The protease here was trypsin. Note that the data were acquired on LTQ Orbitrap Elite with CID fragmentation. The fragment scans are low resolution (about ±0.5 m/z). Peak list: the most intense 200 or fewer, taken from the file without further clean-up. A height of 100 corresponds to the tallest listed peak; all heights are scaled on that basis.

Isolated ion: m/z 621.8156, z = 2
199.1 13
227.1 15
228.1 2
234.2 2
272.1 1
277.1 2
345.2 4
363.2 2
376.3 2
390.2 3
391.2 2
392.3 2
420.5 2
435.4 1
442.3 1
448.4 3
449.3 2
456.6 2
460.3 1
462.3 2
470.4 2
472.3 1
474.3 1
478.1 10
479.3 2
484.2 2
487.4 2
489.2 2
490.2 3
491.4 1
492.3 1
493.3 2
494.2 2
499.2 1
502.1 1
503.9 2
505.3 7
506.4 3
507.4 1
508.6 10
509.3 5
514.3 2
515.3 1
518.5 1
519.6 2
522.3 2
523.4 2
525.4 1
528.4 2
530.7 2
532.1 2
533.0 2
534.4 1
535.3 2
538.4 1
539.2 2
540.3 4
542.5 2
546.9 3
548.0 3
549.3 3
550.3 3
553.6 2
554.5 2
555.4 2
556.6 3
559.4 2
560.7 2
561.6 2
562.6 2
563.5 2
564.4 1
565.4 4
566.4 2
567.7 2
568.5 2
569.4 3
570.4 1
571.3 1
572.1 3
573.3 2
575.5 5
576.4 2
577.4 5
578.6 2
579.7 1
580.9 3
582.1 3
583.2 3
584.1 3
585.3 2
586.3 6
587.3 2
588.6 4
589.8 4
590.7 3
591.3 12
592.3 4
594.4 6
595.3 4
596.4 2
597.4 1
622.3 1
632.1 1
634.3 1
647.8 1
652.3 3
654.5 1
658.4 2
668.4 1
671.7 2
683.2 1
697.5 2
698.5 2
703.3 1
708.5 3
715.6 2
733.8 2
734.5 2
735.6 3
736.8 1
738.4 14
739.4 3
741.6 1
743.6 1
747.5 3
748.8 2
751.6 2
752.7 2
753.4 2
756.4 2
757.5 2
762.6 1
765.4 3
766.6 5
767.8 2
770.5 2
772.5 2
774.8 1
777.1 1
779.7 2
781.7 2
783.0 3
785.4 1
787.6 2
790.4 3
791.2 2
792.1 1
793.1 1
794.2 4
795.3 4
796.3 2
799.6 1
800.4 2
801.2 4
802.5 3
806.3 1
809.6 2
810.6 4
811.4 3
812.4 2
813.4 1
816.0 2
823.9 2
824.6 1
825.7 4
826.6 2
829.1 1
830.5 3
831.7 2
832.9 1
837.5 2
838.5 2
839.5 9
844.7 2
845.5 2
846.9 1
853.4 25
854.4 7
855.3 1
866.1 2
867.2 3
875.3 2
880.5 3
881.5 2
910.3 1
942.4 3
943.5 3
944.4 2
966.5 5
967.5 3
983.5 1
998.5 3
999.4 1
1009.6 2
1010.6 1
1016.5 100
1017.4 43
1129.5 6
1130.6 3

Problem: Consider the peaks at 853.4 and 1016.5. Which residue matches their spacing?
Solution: Between the peaks lies a gap of 163.1, matching tyrosine (Y), for which the residue mass is 163.1.

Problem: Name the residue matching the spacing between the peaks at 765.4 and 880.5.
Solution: It works out to 115.1, which fits aspartate (D) (residue mass 115.0).

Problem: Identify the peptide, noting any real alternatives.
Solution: {"ILYDFLDESK": 0.99}

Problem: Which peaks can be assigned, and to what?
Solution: 199.1 a2, 227.1 b2, 390.2 b3, 478.1 y4, 479.3 y4 isotope, 505.3 b4, 506.4 b4 isotope, 508.6 y8^2+, 591.3 y5, 592.3 y5 isotope, 652.3 b5, 738.4 y6, 739.4 y6 isotope, 765.4 b6, 853.4 y7, 854.4 y7 isotope, 880.5 b7, 881.5 b7 isotope, 998.5 y8-H2O, 999.4 y8-H2O isotope, 1009.6 b8, 1010.6 b8 isotope, 1016.5 y8, 1017.4 y8 isotope, 1129.5 y9, 1130.6 y9 isotope

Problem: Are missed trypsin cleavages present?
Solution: Count: 0.